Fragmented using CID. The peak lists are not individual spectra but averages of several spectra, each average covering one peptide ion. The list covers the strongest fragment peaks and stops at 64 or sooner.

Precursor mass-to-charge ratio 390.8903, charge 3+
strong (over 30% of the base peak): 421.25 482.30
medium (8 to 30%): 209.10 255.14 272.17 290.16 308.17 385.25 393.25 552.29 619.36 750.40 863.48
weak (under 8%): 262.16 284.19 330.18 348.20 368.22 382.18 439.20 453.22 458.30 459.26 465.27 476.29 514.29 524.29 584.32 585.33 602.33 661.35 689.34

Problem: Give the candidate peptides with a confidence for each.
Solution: HAVIMHPLPR
Confidence: 0.99
Not ruled out: none

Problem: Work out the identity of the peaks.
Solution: 209.10 -> b(2), 255.14 -> y(2)-NH3, 272.17 -> y(2), 284.19 -> int. AVI, 290.16 -> b(3)-H2O, 308.17 -> b(3), 348.20 -> int. HPL, 368.22 -> y(3)-NH3, 382.18 -> int. IMH, 385.25 -> y(3), 393.25 -> a(4), 421.25 -> b(4), 465.27 -> y(4)-NH3, 482.30 -> y(4), 524.29 -> a(5), 552.29 -> b(5), 602.33 -> y(5)-NH3, 619.36 -> y(5), 661.35 -> a(6), 689.34 -> b(6), 750.40 -> y(6), 863.48 -> y(7)

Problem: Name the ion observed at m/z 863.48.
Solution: m/z 863.48 represents y(7), namely the last 7 residues (IMHPLPR), charge 1+.

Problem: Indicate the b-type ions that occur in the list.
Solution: b2, b3, b4, b5 and b6.